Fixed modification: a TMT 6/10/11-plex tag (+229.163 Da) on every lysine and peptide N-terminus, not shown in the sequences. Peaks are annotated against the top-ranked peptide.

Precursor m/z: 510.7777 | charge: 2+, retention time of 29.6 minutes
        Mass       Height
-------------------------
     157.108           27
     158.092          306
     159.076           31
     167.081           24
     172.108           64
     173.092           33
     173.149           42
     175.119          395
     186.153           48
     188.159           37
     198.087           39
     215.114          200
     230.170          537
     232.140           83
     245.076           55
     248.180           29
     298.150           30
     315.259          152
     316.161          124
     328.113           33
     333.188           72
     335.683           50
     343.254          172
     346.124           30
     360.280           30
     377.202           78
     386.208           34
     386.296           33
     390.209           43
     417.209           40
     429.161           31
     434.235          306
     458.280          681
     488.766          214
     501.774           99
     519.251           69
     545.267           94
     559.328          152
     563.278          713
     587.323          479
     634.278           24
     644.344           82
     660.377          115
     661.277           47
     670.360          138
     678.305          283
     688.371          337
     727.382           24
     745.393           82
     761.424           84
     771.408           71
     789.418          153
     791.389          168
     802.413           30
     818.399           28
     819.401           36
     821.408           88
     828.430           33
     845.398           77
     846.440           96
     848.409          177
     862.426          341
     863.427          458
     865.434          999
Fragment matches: y1-H2O+ 157.108; y1-NH3+ 158.092; internal TG 159.076; y1+ 175.119; y2-NH3+ 215.114; intact tag 230.170; y2+ 232.140; internal DE 245.076; a1+ 315.259; y3-NH3+ 316.161; internal DET-H2O 328.113; y3+ 333.188; b1+ 343.254; internal DET 346.124; y4-NH3+ 417.209; y4+ 434.235; b2+ 458.280; prec-H2O++ 501.774; y5-H2O+ 545.267; a3+ 559.328; y5+ 563.278; b3+ 587.323; a4+ 660.377; y6-NH3+ 661.277; b4-H2O+ 670.360; y6+ 678.305; b4+ 688.371; a5+ 761.424; b5-H2O+ 771.408; b5+ 789.418; b6-H2O+ 828.430; b6+ 846.440
Hits:
#1 LDETTGR, probability 0.99
Formula: C39[13C]4H74N11[15N]O16
Calculated monoisotopic mass: 1019.5450 Da
Precursor error: -4.1 ppm
Explained intensity: 63%
Taxon: Drosophila melanogaster
Observed mass: 1019.541 Da
Residues the ladder does not order: none

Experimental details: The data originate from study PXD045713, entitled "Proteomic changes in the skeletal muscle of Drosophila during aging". Species: Drosophila melanogaster. Recorded for this sample: run type: fraction series; strain: w1118; material: thorax (skeletal muscle), male; mixed conditions: age 1 week and 8 weeks; fraction: 1. Protein cleavage by trypsin. The spectra come from Orbitrap Fusion, and fragmentation was by HCD.